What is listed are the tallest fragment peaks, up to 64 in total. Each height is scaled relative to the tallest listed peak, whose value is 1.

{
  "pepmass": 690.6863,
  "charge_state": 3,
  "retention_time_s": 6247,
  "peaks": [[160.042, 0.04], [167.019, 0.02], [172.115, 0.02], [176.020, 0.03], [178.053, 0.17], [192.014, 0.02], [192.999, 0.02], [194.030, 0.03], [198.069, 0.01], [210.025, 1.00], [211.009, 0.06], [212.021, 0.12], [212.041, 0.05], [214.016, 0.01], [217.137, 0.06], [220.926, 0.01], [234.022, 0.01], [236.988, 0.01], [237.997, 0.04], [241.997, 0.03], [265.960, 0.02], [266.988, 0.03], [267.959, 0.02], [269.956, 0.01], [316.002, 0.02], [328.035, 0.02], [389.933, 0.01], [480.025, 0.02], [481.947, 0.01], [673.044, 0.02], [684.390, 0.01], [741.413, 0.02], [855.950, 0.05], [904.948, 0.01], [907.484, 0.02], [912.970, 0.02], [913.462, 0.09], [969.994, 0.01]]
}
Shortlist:
* MLDGGDNPLRVQIGSN(+0.98)NIR | 45%
* MLDGGDNPLRVQIGSNN(+0.98)IR | 30%
* MLDGGDNPLRVQ(+0.98)IGSNNIR | 10%
Source protein: Beta sliding clamp (dnaN, P0A990); Species: Escherichia coli
Annotated peaks (top candidate): y12++ at 684.390 | y13++ +N at 741.413 | y16++ +GGD at 855.950 | y17++ +D at 913.462 | y18++ +L at 969.994 | y17-NH3++ at 904.948 | a2 at 217.137

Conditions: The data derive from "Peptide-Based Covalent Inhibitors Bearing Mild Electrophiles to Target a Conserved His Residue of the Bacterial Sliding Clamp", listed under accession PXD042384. The analysed material came from Escherichia coli. Pull-down proteins precipitated in methanol/ammonium acetate, reduced with DTT, alkylated with iodoacetamide, trypsin-digested; nanoLC C18 145-min gradient on Q Exactive Plus, positive mode, DDA top 10 HCD. The protease here was trypsin.